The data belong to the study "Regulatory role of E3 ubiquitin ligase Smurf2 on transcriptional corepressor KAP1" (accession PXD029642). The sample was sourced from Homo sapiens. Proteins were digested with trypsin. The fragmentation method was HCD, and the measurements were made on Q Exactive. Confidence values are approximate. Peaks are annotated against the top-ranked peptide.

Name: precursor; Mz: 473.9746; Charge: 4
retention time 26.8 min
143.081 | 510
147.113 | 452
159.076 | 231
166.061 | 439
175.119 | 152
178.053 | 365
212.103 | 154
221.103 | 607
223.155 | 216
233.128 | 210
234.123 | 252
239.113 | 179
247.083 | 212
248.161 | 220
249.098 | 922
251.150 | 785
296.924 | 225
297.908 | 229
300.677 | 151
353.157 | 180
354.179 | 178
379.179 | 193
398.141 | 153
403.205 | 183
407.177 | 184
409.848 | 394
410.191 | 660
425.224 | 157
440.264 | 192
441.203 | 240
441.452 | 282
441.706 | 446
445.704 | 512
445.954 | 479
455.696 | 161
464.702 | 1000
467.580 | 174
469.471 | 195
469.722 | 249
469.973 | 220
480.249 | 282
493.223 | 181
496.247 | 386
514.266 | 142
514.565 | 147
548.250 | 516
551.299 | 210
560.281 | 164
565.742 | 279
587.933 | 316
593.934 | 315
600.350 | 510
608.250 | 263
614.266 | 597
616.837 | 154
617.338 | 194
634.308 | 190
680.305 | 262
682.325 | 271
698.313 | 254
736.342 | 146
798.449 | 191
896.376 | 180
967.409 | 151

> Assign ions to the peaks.
147.113: y1
493.223: y3
608.250: y4
736.342: y5
896.376: y6
967.409: y7
565.742: y8^2+
614.266: y9^2+
409.848: y9^3+
514.565: y12^3+
548.250: y13^3+
593.934: y14^3+
445.704: y14^4+
251.150: b2
223.155: a2
469.471: parent-H2O^4+
469.722: parent-NH3^4+
445.954: y14^4+ M+1
469.973: parent-NH3^4+ M+1

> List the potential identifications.
IHTGEKPYAC[Carbamidomethyl]KDC[Carbamidomethyl]WK (0.99)